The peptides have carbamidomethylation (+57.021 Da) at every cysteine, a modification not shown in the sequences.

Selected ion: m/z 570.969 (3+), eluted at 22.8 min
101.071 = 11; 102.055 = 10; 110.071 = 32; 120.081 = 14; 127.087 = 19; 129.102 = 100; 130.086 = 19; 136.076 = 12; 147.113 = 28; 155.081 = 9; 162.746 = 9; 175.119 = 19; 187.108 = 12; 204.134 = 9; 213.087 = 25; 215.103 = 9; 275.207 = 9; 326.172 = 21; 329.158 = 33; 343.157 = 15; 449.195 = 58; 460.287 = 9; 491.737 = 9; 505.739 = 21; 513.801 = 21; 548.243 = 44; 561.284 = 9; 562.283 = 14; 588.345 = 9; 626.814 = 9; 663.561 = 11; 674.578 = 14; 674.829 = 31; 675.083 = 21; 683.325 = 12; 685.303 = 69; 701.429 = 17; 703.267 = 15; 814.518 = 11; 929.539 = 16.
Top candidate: FREDHPDLIQNAKK
Certainty: near certain, 99%
Other contenders: none in contention
Modified residues: none
Cleavages seen: 10 of 13
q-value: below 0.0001
Neutral mass: 1709.885 Da
Order not shown by the fragments: F1-D4
Peak annotations:
* 101.071 = Imm-Q
* 102.055 = Imm-E
* 110.071 = Imm-H
* 120.081 = Imm-F
* 129.102 = y1-H2O
* 130.086 = y1-NH3
* 147.113 = y1
* 213.087 = int PD
* 275.207 = y2
* 326.172 = int PDL
* 343.157 = b5++
* 449.195 = b7++
* 460.287 = y4
* 505.739 = b8++
* 513.801 = y9++
* 548.243 = b4
* 562.283 = b9++
* 588.345 = y5
* 683.325 = b11++
* 685.303 = b5
* 701.429 = y6
* 814.518 = y7
* 929.539 = y8

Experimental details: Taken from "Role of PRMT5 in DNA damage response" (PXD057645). This one is from Homo sapiens. Sample conditions: treatment: untreated. Digest: trypsin. Run on Orbitrap Exploris 240, fragmented with HCD.